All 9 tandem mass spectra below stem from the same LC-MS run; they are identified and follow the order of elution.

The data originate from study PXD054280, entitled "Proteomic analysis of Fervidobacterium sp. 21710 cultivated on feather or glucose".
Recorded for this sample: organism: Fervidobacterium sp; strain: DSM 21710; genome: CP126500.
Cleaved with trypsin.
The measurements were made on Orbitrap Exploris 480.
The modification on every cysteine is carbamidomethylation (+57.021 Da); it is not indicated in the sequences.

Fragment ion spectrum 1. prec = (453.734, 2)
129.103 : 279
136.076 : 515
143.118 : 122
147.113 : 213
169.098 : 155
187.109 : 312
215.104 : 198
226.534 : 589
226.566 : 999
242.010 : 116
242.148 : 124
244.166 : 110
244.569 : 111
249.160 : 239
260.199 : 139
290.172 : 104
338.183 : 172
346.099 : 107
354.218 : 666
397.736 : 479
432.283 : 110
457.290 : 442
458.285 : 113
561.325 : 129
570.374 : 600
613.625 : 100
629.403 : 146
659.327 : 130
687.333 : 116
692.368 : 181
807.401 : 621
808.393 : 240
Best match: VDMETAIK (confidence 99%)
Bond coverage: 6 of 7
Annotated peaks:
129.103 : 279 "y1-H2O"
136.076 : 515 "unassigned"
143.118 : 122 "unassigned"
147.113 : 213 "y1"
169.098 : 155 "unassigned"
187.109 : 312 "a2"
215.104 : 198 "b2"
226.534 : 589 "unassigned"
226.566 : 999 "unassigned"
242.010 : 116 "unassigned"
242.148 : 124 "unassigned"
244.166 : 110 "unassigned"
244.569 : 111 "unassigned"
249.160 : 239 "unassigned"
260.199 : 139 "y2"
290.172 : 104 "unassigned"
338.183 : 172 "unassigned"
346.099 : 107 "unassigned"
354.218 : 666 "unassigned"
397.736 : 479 "unassigned"
432.283 : 110 "y4"
457.290 : 442 "unassigned"
458.285 : 113 "unassigned"
561.325 : 129 "y5"
570.374 : 600 "unassigned"
613.625 : 100 "unassigned"
629.403 : 146 "unassigned"
659.327 : 130 "unassigned"
687.333 : 116 "unassigned"
692.368 : 181 "y6"
807.401 : 621 "y7"
808.393 : 240 "unassigned"

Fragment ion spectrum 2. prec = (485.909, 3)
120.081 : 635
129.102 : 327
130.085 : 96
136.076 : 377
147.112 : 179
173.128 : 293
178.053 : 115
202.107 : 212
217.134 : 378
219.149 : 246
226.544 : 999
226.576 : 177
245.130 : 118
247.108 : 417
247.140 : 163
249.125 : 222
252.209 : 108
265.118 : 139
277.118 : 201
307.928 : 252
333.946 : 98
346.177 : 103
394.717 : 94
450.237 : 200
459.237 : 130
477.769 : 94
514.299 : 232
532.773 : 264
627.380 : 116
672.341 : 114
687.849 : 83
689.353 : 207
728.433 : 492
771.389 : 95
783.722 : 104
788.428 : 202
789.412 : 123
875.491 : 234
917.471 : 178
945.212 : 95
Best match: EYVFEVDKNANK (confidence 90%)
Bond coverage: 5 of 11
Annotated peaks:
120.081 : 635 "imm F"
129.102 : 327 "y1-H2O"
130.085 : 96 "y1-NH3"
136.076 : 377 "imm Y"
147.112 : 179 "y1"
173.128 : 293 "unassigned"
178.053 : 115 "unassigned"
202.107 : 212 "unassigned"
217.134 : 378 "unassigned"
219.149 : 246 "unassigned"
226.544 : 999 "unassigned"
226.576 : 177 "unassigned"
245.130 : 118 "unassigned"
247.108 : 417 "unassigned"
247.140 : 163 "unassigned"
249.125 : 222 "unassigned"
252.209 : 108 "unassigned"
265.118 : 139 "a2"
277.118 : 201 "unassigned"
307.928 : 252 "unassigned"
333.946 : 98 "unassigned"
346.177 : 103 "unassigned"
394.717 : 94 "y7²⁺"
450.237 : 200 "y8-H2O²⁺"
459.237 : 130 "y8²⁺"
477.769 : 94 "unassigned"
514.299 : 232 "unassigned"
532.773 : 264 "y9²⁺"
627.380 : 116 "unassigned"
672.341 : 114 "unassigned"
687.849 : 83 "unassigned"
689.353 : 207 "y6"
728.433 : 492 "unassigned"
771.389 : 95 "unassigned"
783.722 : 104 "unassigned"
788.428 : 202 "y7"
789.412 : 123 "unassigned"
875.491 : 234 "unassigned"
917.471 : 178 "y8"
945.212 : 95 "unassigned"

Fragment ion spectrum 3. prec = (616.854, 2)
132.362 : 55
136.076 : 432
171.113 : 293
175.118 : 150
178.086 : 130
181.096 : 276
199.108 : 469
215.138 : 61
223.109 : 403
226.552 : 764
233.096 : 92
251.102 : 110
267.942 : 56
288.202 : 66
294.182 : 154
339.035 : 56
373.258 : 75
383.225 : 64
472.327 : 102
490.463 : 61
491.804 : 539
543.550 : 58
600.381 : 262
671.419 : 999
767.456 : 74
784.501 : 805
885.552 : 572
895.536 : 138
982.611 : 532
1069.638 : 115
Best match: YSPTIAQVVVR (confidence 99%)
Bond coverage: 9 of 10
Annotated peaks:
132.362 : 55 "unassigned"
136.076 : 432 "imm Y"
171.113 : 293 "int(PT-CO)"
175.118 : 150 "y1"
178.086 : 130 "unassigned"
181.096 : 276 "int(PT-H2O)"
199.108 : 469 "int(PT)"
215.138 : 61 "int(TI)"
223.109 : 403 "a2"
226.552 : 764 "unassigned"
233.096 : 92 "b2-H2O"
251.102 : 110 "b2"
267.942 : 56 "unassigned"
288.202 : 66 "unassigned"
294.182 : 154 "unassigned"
339.035 : 56 "unassigned"
373.258 : 75 "y3"
383.225 : 64 "unassigned"
472.327 : 102 "y4"
490.463 : 61 "unassigned"
491.804 : 539 "y9²⁺"
543.550 : 58 "unassigned"
600.381 : 262 "y5"
671.419 : 999 "y6"
767.456 : 74 "unassigned"
784.501 : 805 "y7"
885.552 : 572 "y8"
895.536 : 138 "unassigned"
982.611 : 532 "y9"
1069.638 : 115 "y10"

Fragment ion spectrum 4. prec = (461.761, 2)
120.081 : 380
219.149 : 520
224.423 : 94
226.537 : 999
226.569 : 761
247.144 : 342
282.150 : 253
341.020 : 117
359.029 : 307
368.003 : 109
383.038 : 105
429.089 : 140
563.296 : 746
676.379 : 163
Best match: FVLPGAYR (confidence 90%)
Bond coverage: 2 of 7
Annotated peaks:
120.081 : 380 "imm F"
219.149 : 520 "a2"
224.423 : 94 "unassigned"
226.537 : 999 "unassigned"
226.569 : 761 "unassigned"
247.144 : 342 "b2"
282.150 : 253 "y5²⁺"
341.020 : 117 "unassigned"
359.029 : 307 "unassigned"
368.003 : 109 "unassigned"
383.038 : 105 "unassigned"
429.089 : 140 "unassigned"
563.296 : 746 "y5"
676.379 : 163 "y6"

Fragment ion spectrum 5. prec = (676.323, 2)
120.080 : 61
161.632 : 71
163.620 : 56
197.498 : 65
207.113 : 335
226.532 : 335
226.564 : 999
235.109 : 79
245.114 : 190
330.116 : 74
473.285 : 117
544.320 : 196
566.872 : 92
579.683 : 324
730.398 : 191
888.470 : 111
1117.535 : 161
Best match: SFNDGTWAGIQR (confidence 90%)
Bond coverage: 5 of 11
Annotated peaks:
120.080 : 61 "imm F"
161.632 : 71 "unassigned"
163.620 : 56 "unassigned"
197.498 : 65 "unassigned"
207.113 : 335 "a2"
226.532 : 335 "unassigned"
226.564 : 999 "unassigned"
235.109 : 79 "b2"
245.114 : 190 "unassigned"
330.116 : 74 "unassigned"
473.285 : 117 "y4"
544.320 : 196 "y5"
566.872 : 92 "unassigned"
579.683 : 324 "unassigned"
730.398 : 191 "y6"
888.470 : 111 "y8"
1117.535 : 161 "y10"

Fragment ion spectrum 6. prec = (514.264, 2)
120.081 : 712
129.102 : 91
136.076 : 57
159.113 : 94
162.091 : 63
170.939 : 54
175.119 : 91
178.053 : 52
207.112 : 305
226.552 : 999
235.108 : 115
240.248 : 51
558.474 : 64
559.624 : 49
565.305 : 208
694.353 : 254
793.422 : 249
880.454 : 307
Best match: FSVENYLR (confidence 99%)
Bond coverage: 5 of 7
Annotated peaks:
120.081 : 712 "imm F"
129.102 : 91 "unassigned"
136.076 : 57 "imm Y"
159.113 : 94 "unassigned"
162.091 : 63 "unassigned"
170.939 : 54 "unassigned"
175.119 : 91 "y1"
178.053 : 52 "unassigned"
207.112 : 305 "a2"
226.552 : 999 "unassigned"
235.108 : 115 "b2"
240.248 : 51 "unassigned"
558.474 : 64 "unassigned"
559.624 : 49 "unassigned"
565.305 : 208 "y4"
694.353 : 254 "y5"
793.422 : 249 "y6"
880.454 : 307 "y7"

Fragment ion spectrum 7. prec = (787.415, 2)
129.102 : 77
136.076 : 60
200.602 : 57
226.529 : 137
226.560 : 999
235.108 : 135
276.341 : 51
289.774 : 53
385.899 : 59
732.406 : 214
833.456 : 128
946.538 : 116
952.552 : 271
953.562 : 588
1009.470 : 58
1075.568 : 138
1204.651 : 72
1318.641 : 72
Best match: GVVNEELTPEIAFR (confidence 90%)
Bond coverage: 4 of 13
Annotated peaks:
129.102 : 77 "a2"
136.076 : 60 "unassigned"
200.602 : 57 "unassigned"
226.529 : 137 "unassigned"
226.560 : 999 "unassigned"
235.108 : 135 "unassigned"
276.341 : 51 "unassigned"
289.774 : 53 "unassigned"
385.899 : 59 "unassigned"
732.406 : 214 "y6"
833.456 : 128 "y7"
946.538 : 116 "y8"
952.552 : 271 "unassigned"
953.562 : 588 "unassigned"
1009.470 : 58 "unassigned"
1075.568 : 138 "y9"
1204.651 : 72 "unassigned"
1318.641 : 72 "unassigned"

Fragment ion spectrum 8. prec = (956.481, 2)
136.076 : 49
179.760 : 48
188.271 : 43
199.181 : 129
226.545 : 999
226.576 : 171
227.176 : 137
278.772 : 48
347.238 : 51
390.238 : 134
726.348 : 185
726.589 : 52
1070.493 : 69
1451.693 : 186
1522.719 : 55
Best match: IIYAPGNLCEAYELSAK (confidence 90%)
Bond coverage: 4 of 16
Annotated peaks:
136.076 : 49 "imm Y"
179.760 : 48 "unassigned"
188.271 : 43 "unassigned"
199.181 : 129 "a2"
226.545 : 999 "unassigned"
226.576 : 171 "unassigned"
227.176 : 137 "b2"
278.772 : 48 "unassigned"
347.238 : 51 "unassigned"
390.238 : 134 "b3"
726.348 : 185 "y13²⁺"
726.589 : 52 "unassigned"
1070.493 : 69 "y9"
1451.693 : 186 "y13"
1522.719 : 55 "y14"

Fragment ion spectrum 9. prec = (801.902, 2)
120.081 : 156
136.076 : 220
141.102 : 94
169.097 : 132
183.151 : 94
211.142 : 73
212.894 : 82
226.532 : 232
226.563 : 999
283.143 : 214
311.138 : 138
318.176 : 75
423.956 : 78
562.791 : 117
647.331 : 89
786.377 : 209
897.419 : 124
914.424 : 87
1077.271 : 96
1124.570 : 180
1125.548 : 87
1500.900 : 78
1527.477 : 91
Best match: YFPAPLQGFTYNGK (confidence 90%)
Bond coverage: 5 of 13
Annotated peaks:
120.081 : 156 "imm F"
136.076 : 220 "imm Y"
141.102 : 94 "int(PA-CO)"
169.097 : 132 "int(PA)"
183.151 : 94 "int(PL-CO)"
211.142 : 73 "int(PL)"
212.894 : 82 "unassigned"
226.532 : 232 "unassigned"
226.563 : 999 "unassigned"
283.143 : 214 "a2"
311.138 : 138 "b2"
318.176 : 75 "y3"
423.956 : 78 "unassigned"
562.791 : 117 "y10²⁺"
647.331 : 89 "unassigned"
786.377 : 209 "y7"
897.419 : 124 "unassigned"
914.424 : 87 "y8"
1077.271 : 96 "unassigned"
1124.570 : 180 "y10"
1125.548 : 87 "unassigned"
1500.900 : 78 "unassigned"
1527.477 : 91 "unassigned"